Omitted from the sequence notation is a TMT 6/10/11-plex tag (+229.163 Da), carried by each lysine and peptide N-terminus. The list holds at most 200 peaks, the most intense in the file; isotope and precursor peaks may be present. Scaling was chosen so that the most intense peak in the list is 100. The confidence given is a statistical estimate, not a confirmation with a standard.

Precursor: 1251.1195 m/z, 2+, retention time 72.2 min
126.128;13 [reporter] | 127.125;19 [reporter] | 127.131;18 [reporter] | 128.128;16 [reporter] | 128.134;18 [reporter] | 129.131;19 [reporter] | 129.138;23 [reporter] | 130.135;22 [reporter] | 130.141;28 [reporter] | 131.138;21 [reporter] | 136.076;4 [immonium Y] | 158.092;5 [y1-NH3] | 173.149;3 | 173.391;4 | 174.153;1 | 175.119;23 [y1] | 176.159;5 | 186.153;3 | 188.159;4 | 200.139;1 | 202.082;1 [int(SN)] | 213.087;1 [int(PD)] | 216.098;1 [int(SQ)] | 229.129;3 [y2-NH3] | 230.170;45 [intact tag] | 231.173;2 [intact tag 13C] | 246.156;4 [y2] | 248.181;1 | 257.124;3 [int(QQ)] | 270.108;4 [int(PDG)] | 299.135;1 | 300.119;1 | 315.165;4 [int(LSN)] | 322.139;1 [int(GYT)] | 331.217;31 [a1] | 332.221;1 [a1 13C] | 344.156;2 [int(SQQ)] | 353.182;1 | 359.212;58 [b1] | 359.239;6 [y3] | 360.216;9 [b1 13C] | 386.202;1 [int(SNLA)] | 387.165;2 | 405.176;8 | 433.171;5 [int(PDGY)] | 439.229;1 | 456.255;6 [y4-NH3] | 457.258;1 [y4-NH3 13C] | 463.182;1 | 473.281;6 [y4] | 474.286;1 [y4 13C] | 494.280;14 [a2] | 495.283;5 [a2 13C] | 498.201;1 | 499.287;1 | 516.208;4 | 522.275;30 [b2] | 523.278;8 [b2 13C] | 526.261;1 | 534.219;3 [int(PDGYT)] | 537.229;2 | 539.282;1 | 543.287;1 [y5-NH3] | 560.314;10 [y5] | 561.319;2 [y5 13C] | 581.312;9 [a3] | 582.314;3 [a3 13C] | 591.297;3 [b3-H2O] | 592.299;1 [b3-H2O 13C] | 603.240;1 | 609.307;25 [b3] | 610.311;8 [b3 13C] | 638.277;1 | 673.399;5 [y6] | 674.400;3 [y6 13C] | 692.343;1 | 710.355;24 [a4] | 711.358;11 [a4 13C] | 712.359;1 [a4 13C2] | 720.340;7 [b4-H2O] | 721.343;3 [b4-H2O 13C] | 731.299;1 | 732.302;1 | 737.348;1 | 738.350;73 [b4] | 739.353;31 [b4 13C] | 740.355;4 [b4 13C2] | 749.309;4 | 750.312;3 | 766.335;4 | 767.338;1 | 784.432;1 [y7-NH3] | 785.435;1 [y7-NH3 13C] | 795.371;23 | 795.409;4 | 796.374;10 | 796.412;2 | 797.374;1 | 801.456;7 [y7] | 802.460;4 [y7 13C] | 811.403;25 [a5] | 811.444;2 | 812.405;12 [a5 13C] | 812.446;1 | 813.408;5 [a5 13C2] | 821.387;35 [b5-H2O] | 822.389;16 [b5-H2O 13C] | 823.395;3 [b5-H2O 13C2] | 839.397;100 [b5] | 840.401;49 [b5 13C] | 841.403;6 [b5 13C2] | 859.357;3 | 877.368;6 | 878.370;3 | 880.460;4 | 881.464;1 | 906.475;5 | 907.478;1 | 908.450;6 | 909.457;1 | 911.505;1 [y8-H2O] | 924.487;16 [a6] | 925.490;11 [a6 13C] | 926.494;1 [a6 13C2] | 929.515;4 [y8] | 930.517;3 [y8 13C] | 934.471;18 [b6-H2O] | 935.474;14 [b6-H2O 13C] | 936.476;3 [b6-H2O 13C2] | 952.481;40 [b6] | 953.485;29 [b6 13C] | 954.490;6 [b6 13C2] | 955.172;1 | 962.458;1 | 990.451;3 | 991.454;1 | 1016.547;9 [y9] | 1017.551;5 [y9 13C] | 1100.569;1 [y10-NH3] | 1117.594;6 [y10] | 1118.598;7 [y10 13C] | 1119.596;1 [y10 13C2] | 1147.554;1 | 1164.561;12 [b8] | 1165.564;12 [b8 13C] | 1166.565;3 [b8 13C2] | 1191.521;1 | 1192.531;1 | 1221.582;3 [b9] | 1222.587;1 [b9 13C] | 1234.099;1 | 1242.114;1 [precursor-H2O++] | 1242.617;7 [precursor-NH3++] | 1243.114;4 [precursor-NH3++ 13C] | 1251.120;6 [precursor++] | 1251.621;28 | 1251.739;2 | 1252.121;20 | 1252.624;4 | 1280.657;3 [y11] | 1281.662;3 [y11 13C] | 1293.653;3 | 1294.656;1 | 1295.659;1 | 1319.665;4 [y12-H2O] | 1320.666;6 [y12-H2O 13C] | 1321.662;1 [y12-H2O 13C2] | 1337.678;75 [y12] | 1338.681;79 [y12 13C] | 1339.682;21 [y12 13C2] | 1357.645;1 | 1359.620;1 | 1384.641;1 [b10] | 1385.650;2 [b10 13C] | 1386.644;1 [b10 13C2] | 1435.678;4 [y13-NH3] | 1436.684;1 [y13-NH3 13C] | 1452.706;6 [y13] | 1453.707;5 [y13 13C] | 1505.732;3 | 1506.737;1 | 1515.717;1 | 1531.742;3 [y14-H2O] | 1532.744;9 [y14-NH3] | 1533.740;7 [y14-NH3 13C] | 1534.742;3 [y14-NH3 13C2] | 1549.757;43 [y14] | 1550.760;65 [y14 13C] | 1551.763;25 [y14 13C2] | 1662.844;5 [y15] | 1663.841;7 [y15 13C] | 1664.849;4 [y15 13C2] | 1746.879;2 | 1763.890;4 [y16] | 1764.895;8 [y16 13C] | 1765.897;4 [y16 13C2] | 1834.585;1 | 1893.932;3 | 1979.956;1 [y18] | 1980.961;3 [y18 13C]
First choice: EYSETIPDGYTSQQLSNLAR
Posterior probability: 99%
Not ruled out: -
PTMs: only the fixed ones | Formula: C105[13C]4H170N27[15N]O39 | Monoisotopic mass: 2500.2285 Da | Mass error: -1.6 ppm | Intensity explained: 88% | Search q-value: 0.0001 | Protein: omega-amidase (Dmel\CG8132, Q9VHE4) | Position in protein: 61-80 | Residues the ladder does not order: none

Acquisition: The origin of the sample is Drosophila melanogaster. The sample: run type: fraction series; strain: w1118; material: thorax (skeletal muscle), male; mixed conditions: age 1 week and 8 weeks; fraction: 6. The proteins were cleaved with trypsin. Instrument used: Orbitrap Fusion. Fragmentation used: HCD.